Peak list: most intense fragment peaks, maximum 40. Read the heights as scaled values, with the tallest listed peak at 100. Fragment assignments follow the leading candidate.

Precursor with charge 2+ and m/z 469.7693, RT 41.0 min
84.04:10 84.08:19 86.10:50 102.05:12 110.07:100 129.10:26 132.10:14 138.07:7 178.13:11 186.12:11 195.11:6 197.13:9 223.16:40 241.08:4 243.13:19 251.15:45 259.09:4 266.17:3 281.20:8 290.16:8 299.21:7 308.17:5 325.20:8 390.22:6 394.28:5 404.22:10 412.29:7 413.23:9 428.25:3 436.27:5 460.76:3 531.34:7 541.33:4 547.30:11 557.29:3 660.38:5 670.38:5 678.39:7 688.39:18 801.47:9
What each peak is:
84.04  E-H2O immonium
84.08  K-NH3 immonium
86.10  L/I immonium
102.05  E immonium
110.07  H immonium
132.10  y1
186.12  internal GK
223.16  a2
241.08  internal EE-H2O
243.13  y2-H2O
251.15  b2
259.09  internal EE
266.17  b5-H2O++
290.16  b3-H2O
299.21  internal LGK
308.17  b3
404.22  b7++
412.29  internal LGKI
428.25  internal GKIE
436.27  b4
460.76  precursor-H2O++
531.34  b5-H2O
660.38  b6-H2O
670.38  y6-H2O
678.39  b6
688.39  y6
801.47  y7
Candidates, best first: {"HLGKIEEL": "almost certain, 99%"}
Formula: C42H71N11O13
Calculated mass: 937.5233 Da
Mass error: +0.8 ppm
Bonds covered: 6 of 7
Protein's organism: Homo sapiens
Stretches of unproven order: I5-E6

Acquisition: The sample was obtained from Homo sapiens. The analysis was done without digesting the sample with a protease. The fragmentation method was HCD, and the measurements were made on Orbitrap Fusion.